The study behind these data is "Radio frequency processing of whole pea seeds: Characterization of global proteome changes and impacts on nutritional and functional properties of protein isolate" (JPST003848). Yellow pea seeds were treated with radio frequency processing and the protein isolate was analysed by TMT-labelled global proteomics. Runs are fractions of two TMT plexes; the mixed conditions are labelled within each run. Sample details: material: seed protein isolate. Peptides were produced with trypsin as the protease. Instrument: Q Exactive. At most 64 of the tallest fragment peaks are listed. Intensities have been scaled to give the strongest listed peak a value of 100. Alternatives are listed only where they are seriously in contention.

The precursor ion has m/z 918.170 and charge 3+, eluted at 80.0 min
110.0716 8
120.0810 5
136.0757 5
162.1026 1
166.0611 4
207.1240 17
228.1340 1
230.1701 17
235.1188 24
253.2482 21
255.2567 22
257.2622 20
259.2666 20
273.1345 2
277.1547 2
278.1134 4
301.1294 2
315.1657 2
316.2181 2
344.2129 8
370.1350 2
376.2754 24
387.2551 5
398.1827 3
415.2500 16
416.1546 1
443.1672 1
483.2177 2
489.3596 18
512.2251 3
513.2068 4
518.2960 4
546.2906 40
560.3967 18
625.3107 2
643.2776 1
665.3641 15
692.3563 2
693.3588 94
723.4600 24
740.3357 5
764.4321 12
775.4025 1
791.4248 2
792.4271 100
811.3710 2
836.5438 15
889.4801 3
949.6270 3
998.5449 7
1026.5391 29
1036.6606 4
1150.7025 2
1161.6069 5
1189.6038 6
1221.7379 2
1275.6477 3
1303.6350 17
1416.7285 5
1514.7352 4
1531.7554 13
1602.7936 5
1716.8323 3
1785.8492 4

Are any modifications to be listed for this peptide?
Yes, record a TMT 6/10/11-plex tag on the N-terminus, deamidation on N11 and a TMT 6/10/11-plex tag on K20.

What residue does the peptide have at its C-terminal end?
Lysine, written K.

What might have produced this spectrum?
(tmt)-NAMFVPHYNLN(deam)ANSIIYALK(tmt) [very strong, 99%]

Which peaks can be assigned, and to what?
376.28: y1
489.36: y2
560.40: y3
723.46: y4
836.54: y5
949.63: y6
1036.66: y7
1150.70: y8
1221.74: y9
344.21: b1
415.25: b2
546.29: b3
693.36: b4
792.43: b5
889.48: b6
1026.54: b7
1189.60: b8
1303.64: b9
1416.73: b10
1531.76: b11
1602.79: b12
1716.83: b13
775.40: b5-NH3
1514.74: b11-NH3
1785.85: b14-H2O
316.22: a1
387.26: a2
518.30: a3
665.36: a4
764.43: a5
998.54: a7
1161.61: a8
1275.65: a9
207.12: int. PH-CO
228.13: int. NL
235.12: int. PH
273.13: int. HY-CO
277.15: int. IY
278.11: int. YN
301.13: int. HY
315.17: int. NSI
398.18: int. PHY
512.23: int. PHYN
625.31: int. PHYNL
740.34: int. PHYNLN(deam)
110.07: imm. H
120.08: imm. F
136.08: imm. Y
230.17: tag ion

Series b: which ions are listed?
b1, b2, b3, b4, b5, b6, b7, b8, b9, b10, b11, b12 and b13.

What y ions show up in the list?
y1, y2, y3, y4, y5, y6, y7, y8 and y9.